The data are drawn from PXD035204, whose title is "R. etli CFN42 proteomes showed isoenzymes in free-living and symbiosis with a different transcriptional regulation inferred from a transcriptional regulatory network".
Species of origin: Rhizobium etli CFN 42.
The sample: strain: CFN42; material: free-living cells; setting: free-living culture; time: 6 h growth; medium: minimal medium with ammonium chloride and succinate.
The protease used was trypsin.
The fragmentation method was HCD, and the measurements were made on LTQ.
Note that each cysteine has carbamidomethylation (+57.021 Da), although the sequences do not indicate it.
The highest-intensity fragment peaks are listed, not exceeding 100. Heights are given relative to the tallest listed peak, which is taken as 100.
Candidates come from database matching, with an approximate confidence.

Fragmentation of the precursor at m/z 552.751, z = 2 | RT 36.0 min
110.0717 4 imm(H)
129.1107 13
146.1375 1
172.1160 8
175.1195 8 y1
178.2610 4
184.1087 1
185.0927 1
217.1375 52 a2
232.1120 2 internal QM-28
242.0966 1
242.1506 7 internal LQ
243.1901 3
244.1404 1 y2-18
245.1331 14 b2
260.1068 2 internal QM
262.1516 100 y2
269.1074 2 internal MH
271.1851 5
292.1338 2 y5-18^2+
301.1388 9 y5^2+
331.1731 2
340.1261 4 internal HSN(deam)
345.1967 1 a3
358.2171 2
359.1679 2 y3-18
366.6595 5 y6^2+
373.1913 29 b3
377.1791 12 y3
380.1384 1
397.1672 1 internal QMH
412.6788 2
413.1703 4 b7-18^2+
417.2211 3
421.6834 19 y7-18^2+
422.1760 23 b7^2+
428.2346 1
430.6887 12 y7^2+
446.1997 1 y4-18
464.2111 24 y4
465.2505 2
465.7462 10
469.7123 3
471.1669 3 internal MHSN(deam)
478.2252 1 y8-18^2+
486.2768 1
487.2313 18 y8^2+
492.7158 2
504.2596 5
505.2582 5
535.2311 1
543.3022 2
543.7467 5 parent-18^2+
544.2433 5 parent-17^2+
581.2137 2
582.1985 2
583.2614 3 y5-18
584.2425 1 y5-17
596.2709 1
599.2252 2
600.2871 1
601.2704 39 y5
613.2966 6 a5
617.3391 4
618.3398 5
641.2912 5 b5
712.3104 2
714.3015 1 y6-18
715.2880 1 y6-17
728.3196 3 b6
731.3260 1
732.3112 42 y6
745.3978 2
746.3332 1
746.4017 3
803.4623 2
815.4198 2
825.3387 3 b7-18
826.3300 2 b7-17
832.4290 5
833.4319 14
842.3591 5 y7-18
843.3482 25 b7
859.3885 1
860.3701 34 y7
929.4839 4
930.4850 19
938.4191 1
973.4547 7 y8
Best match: MLQMHSN(deam)SR
Match confidence: 0.99
Mods: deamidation on N7; Matched intensity: 78%; Cleavages seen: 8 of 8; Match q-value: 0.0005; Source protein: Elongation factor G (fusA, Q2K9L9); Observed mass: 1103.487 Da; Stretches of unproven order: none